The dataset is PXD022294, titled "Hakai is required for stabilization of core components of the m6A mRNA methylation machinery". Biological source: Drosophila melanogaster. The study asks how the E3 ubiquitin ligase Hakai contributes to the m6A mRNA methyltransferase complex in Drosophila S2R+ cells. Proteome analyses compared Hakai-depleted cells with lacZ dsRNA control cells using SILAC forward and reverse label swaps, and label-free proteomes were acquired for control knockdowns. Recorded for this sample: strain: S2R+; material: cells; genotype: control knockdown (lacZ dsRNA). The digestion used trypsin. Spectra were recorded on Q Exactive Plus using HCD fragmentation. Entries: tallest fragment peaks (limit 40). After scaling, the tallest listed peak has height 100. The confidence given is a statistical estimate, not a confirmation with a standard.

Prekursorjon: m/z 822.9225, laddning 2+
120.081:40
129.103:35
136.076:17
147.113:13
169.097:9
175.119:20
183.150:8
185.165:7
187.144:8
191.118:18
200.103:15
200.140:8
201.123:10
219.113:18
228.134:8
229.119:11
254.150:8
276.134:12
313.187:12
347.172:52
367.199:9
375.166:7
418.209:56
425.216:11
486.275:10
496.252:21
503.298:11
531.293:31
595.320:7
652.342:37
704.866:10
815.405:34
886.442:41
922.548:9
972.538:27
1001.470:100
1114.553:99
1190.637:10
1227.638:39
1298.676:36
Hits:
1. AFQALIDAYGVASYR (confidence 99%)
Modified residues: none
Calculated mass: 1643.8308 Da
Precursor error: -0.2 ppm
Intensity explained: 82%
Backbone bonds with an ion: 12 of 14
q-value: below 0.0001
Species: Drosophila melanogaster
Precursor neutral mass: 1643.830 Da
Residues whose order the peaks leave open: A1-F2, S13-Y14
What each peak is: 1001.470 = y9, 1114.553 = y10, 418.209 = b4, 347.172 = b3, 886.442 = y8, 120.081 = imm(F), 1227.638 = y11, 652.342 = y6, 1298.676 = y12, 815.405 = y7, 531.293 = b5, 496.252 = y4, 175.119 = y1, 191.118 = a2, 219.113 = b2, 136.076 = imm(Y), 200.103 = internal QA, 276.134 = internal FQ, 313.187 = internal QAL, 503.298 = a5, 229.119 = internal ID, 425.216 = y3, 704.866 = y13-18^2, 201.123 = internal ID-28, 228.134 = internal GVA, 595.320 = y5